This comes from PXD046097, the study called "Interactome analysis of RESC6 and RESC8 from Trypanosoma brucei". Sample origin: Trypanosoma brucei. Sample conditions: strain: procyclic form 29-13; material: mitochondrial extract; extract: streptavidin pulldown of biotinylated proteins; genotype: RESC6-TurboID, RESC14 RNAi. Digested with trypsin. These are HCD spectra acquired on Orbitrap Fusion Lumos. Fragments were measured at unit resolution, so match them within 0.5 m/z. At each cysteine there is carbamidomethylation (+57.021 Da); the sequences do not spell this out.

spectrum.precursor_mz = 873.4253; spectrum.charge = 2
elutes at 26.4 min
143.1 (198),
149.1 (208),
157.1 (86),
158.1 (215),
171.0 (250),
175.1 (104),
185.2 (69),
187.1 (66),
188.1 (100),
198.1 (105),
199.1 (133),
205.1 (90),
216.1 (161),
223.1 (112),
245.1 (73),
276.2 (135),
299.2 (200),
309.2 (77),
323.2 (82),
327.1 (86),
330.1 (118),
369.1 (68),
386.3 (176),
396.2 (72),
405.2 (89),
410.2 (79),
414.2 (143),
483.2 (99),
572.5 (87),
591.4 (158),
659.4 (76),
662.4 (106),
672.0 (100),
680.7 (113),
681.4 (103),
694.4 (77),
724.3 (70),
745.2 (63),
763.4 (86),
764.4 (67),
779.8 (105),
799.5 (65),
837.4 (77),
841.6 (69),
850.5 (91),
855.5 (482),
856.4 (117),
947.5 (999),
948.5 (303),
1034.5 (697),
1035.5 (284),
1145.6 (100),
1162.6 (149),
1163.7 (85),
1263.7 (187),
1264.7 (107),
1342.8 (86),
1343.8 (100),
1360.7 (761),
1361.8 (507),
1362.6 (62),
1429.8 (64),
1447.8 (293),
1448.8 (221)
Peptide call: GLQSPTQSPSTAGEETR 99%
Theoretical neutral mass: 1744.8228 Da | Precursor mass error: +7.6 ppm | Intensity explained: 69% | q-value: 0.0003 | Source protein: REH2 DRSM domain-containing protein (Tb08.5H5.450, Q57UJ4) | Observed mass: 1744.836 Da | Order taken from the database: G1-L2, G13-E14
Peak annotations:
y9	947.5
y13	1360.7
y10	1034.5
y13 13C	1361.8
y9 13C	948.5
y14	1447.8
y10 13C	1035.5
b2	171.0
y14 13C	1448.8
y1-NH3	158.1
b3	299.2
a2	143.1
y12	1263.7
b4	386.3
y5	591.4
y11	1162.6
y2	276.2
y12 13C	1264.7
y6	662.4
y1	175.1
y11-NH3	1145.6
y13-H2O^2+	672.0
y13-NH3	1343.8
b5	483.2
y8	850.5
y3	405.2
y7	763.4
y1-H2O	157.1
y11 13C	1163.7
b7-H2O	694.4
y14^2+	724.3
b4-NH3	369.1
b8	799.5
y14-H2O	1429.8